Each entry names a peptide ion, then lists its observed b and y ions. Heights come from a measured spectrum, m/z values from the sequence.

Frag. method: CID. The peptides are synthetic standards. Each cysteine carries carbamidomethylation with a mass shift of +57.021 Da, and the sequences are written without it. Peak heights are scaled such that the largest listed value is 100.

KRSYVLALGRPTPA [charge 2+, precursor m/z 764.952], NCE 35
285.203 6 b2
372.235 6 b3
385.208 4 y4
391.730 3 y8²⁺
409.748 2 b7²⁺
448.272 1 y9²⁺
466.290 2 b8²⁺
494.801 3 b9²⁺
535.299 4 b4
541.309 5 y5
572.851 39 b10²⁺
579.338 4 y11²⁺
598.331 14 y6
621.378 3 b11²⁺
622.854 3 y12²⁺
634.367 7 b5
671.901 6 b12²⁺
700.904 52 y13²⁺
711.415 41 y7
720.428 100 b13²⁺
747.451 59 b6
782.452 12 y8
818.488 10 b7
895.536 15 y9
931.572 11 b8
988.594 7 b9
994.604 6 y10
1144.695 4 b10
1157.668 23 y11
1244.700 40 y12
1342.795 1 b12
1400.801 4 y13

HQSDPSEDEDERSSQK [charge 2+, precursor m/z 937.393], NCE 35
266.125 2 b2
353.157 2 b3
468.184 71 b4
605.337 8 y5
703.805 14 y12²⁺
734.379 35 y6
781.311 6 b7
800.311 2 b14²⁺
804.835 2 y14²⁺
849.406 6 y7
864.341 16 b15²⁺
868.864 6 y15²⁺
896.338 15 b8
978.449 22 y8
1025.381 4 b9
1093.476 7 y9
1140.408 23 b10
1269.450 4 b11
1309.550 1 y11
1406.603 100 y12
1521.630 2 y13
1608.662 12 y14

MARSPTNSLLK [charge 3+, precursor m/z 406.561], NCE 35
130.602 2 y2²⁺
147.113 2 y1
203.085 2 b2
260.197 2 y2
272.139 2 b5²⁺
287.682 1 y5²⁺
322.663 10 b6²⁺
373.281 3 y3
379.684 3 b7²⁺
386.732 2 y7²⁺
423.200 2 b8²⁺
446.218 1 b4
460.313 6 y4
479.742 3 b9²⁺
508.298 17 y9²⁺
543.817 100 y10²⁺
574.356 13 y5
644.318 2 b6
675.404 1 y6

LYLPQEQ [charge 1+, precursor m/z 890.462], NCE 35
501.230 100 y4
614.314 23 y5
615.350 3 b5
744.393 22 b6

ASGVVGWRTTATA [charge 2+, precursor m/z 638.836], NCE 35
191.103 4 y2
216.098 2 b3
262.140 5 y3
315.166 24 b4
363.187 3 y4
403.711 2 y7²⁺
414.235 30 b5
432.222 2 y8²⁺
457.746 3 b9²⁺
464.235 9 y5
471.256 10 b6
481.756 4 y9²⁺
508.270 7 b10²⁺
531.291 9 y10²⁺
543.788 18 b11²⁺
559.801 10 y11²⁺
594.312 56 b12²⁺
603.317 100 y12²⁺
620.336 73 y6
657.336 11 b7
806.416 29 y7
813.437 15 b8
863.437 92 y8
914.484 11 b9
962.505 57 y9
1015.532 26 b10
1061.574 1 y10
1086.569 33 b11
1118.595 2 y11

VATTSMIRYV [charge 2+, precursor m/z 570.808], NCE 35
171.113 5 b2
272.160 11 b3
281.150 34 y2
341.191 6 y5²⁺
373.208 5 b4
384.707 2 y6²⁺
430.737 17 b8²⁺
435.231 4 y7²⁺
437.251 70 y3
460.240 11 b5
485.755 52 y8²⁺
512.268 100 b9²⁺
521.273 7 y9²⁺
550.335 89 y4
591.281 18 b6
681.375 59 y5
704.365 18 b7
768.407 65 y6
860.466 75 b8
869.455 33 y7
970.503 51 y8
1023.529 17 b9
1041.540 5 y9

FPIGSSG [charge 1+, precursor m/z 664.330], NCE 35
245.128 35 b2
250.103 1 y3
307.125 2 y4
358.213 78 b3
415.234 62 b4
420.209 27 y5
502.266 71 b5
517.262 100 y6
589.298 42 b6

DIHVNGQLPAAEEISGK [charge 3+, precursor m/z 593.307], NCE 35
291.166 2 y3
382.688 3 b7²⁺
402.709 2 y8²⁺
404.250 1 y4
439.230 14 b8²⁺
451.235 100 y9²⁺
487.756 3 b9²⁺
507.777 5 y10²⁺
523.275 7 b10²⁺
533.293 2 y5
558.793 7 b11²⁺
579.289 1 b5
623.315 2 b12²⁺
662.336 5 y6
687.836 1 b13²⁺
733.373 6 y7
744.378 6 b14²⁺
764.369 15 b7
775.402 1 y15²⁺
787.894 9 b15²⁺
804.410 6 y8
877.453 36 b8
901.463 37 y9

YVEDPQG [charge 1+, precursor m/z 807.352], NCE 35
263.139 2 b2
301.151 100 y3
416.178 26 y4
507.209 13 b4
545.220 15 y5
604.261 9 b5
644.289 3 y6
732.320 47 b6

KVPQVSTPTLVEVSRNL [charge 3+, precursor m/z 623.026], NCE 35
228.171 2 b2
246.145 6 y2
294.677 2 y5²⁺
359.198 1 y6²⁺
402.246 17 y3
408.732 5 y7²⁺
465.274 2 y8²⁺
469.769 1 b9²⁺
489.278 25 y4
526.311 13 b10²⁺
552.350 6 b5
564.325 7 y10²⁺
575.845 29 b11²⁺
588.346 33 y5
614.848 14 y11²⁺
639.382 1 b6
640.366 29 b12²⁺
689.901 39 b13²⁺
717.389 24 y6
733.417 32 b14²⁺
740.430 5 b7
771.928 2 y14²⁺
811.467 68 b15²⁺
816.457 7 y7
820.454 4 y15²⁺
868.489 100 b16²⁺
869.989 38 y16²⁺
1051.615 3 b10
1150.683 2 b11